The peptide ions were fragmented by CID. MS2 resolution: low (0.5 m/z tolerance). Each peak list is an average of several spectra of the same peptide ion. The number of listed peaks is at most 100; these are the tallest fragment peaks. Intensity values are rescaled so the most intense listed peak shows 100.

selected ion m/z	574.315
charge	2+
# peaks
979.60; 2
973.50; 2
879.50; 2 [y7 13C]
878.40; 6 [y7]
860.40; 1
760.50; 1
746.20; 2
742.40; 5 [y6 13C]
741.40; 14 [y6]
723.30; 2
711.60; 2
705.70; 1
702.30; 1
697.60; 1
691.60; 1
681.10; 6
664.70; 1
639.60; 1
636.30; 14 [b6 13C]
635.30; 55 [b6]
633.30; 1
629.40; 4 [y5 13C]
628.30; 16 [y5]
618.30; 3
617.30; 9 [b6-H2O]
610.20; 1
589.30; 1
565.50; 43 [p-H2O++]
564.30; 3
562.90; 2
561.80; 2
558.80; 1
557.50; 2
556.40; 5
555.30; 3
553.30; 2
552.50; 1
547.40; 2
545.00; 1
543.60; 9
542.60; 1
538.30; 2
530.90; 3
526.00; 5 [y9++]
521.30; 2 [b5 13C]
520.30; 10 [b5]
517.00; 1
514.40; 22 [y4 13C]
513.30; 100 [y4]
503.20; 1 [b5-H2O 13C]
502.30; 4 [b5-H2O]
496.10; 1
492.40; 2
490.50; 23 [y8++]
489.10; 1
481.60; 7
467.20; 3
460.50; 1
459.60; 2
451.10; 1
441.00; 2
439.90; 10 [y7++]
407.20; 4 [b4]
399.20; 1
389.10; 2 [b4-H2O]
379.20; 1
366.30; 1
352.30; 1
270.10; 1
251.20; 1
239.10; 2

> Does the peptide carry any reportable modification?
No, nothing to report.

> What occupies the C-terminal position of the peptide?
R, arginine.

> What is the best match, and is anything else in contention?
PATHLDPQLR
Confidence: confident

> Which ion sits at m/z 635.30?
The peak at m/z 635.30 is b6: the first 6 residues (PATHLD), charge 1+.

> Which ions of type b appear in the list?
b4, b5 and b6.

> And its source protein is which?
Pyruvate carboxylase, mitochondrial (Pc, P52873), residues 279 to 288.